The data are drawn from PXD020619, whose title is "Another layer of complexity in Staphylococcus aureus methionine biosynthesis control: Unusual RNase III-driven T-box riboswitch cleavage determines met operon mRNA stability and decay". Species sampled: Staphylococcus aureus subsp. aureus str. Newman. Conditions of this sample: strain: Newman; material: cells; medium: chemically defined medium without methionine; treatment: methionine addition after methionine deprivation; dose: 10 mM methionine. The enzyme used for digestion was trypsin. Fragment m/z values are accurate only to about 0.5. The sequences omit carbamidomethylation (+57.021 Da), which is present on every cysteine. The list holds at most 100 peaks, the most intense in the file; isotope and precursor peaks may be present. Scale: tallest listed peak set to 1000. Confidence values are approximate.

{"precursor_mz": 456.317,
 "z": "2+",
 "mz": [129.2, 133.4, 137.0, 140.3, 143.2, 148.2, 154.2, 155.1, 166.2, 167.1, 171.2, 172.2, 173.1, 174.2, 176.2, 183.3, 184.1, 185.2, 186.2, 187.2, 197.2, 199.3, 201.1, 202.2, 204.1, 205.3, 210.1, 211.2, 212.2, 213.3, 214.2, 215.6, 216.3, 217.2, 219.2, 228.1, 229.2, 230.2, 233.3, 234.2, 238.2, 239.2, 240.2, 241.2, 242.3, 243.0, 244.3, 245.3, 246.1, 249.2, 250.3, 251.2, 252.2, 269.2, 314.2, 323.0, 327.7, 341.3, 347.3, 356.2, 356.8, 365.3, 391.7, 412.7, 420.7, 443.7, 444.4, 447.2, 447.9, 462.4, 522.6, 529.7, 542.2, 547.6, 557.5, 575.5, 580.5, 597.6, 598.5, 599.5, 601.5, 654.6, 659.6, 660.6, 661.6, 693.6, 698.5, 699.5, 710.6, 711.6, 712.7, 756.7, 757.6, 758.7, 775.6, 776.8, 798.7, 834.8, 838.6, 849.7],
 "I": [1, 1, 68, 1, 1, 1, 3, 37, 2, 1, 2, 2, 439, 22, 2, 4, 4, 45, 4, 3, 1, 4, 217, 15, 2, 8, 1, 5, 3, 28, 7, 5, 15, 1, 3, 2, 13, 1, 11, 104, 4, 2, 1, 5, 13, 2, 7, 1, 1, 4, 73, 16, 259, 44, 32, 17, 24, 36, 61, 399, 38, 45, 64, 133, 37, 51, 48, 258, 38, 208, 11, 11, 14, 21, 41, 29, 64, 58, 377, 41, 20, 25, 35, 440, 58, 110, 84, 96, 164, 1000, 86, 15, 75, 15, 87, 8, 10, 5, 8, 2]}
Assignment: SLLK(+8.01)PLPK(+8.01)
Assignment confidence: confident
Calculated mass: 910.6186 Da
Share of listed intensity explained: 73%
Bonds covered: 7 of 7
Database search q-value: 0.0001
Protein: Large ribosomal subunit protein uL2 (rplB, A6QJ89)
Position in protein: 32-39
Order taken from the database: none
Annotated peaks:
155.1,y1
173.1,a2
201.1,b2
252.2,y2
314.2,b3
347.3,y3-18
356.2,y6^2
365.3,y3
412.7,y7^2
444.4,y4-18
447.2,p-18^2
462.4,y4
547.6,b5
580.5,y5-18
598.5,y5
599.5,y5+i
660.6,b6
661.6,b6+i
693.6,y6-18
711.6,y6
712.7,y6+i
757.6,b7
758.7,b7+i